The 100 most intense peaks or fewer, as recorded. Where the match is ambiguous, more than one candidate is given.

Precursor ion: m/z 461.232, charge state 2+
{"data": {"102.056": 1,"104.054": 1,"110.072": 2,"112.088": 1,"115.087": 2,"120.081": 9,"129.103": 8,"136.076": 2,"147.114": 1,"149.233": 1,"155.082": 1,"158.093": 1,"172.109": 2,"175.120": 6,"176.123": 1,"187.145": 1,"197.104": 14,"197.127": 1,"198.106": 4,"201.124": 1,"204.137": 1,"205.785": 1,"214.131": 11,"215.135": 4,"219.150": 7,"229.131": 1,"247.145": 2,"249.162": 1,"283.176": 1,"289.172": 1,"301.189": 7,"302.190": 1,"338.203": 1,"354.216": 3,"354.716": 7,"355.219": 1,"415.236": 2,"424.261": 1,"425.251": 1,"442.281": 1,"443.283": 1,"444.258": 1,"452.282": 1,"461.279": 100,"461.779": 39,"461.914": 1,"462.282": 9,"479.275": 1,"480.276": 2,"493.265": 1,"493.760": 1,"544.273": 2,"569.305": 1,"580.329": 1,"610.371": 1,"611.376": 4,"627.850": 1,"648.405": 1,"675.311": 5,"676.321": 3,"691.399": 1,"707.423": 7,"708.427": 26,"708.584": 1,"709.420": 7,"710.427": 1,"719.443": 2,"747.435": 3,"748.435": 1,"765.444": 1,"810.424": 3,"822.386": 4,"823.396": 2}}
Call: VFMENPGK (confidence 99%)
Intensity explained: 15%
Protein match: Stage 0 sporulation protein A homolog (DEACI_2843, A0A8S0X633)
Location: 167-174
Species: Acididesulfobacillus acetoxydans
Precursor neutral mass: 920.449 Da
Assignments: 102.056 = Imm-E | 104.054 = Imm-M | 120.081 = Imm-F | 129.103 = y1-H2O | 147.114 = y1 | 204.137 = y2 | 219.150 = a2 | 229.131 = b2-H2O | 247.145 = b2 | 283.176 = y3-H2O | 301.189 = y3 | 302.190 = y3+i | 415.236 = y4 | 544.273 = y5 | 675.311 = y6 | 822.386 = y7 | 823.396 = y7+i

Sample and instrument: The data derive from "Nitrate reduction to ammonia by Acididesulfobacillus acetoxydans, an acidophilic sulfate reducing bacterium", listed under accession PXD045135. The origin of the sample is Acididesulfobacillus acetoxydans. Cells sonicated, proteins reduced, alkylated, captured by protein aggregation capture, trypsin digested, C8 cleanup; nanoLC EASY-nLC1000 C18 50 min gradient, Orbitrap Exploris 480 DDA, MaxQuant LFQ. Sample details: strain: DSM 29876; material: cells; medium: anoxic basal medium with glycerol and yeast extract; time: mid-exponential phase; treatment: sulfate as electron acceptor (20 mM sulfate). The proteins underwent trypsin digestion. MS instrument: Orbitrap Exploris 480 | fragmentation: HCD.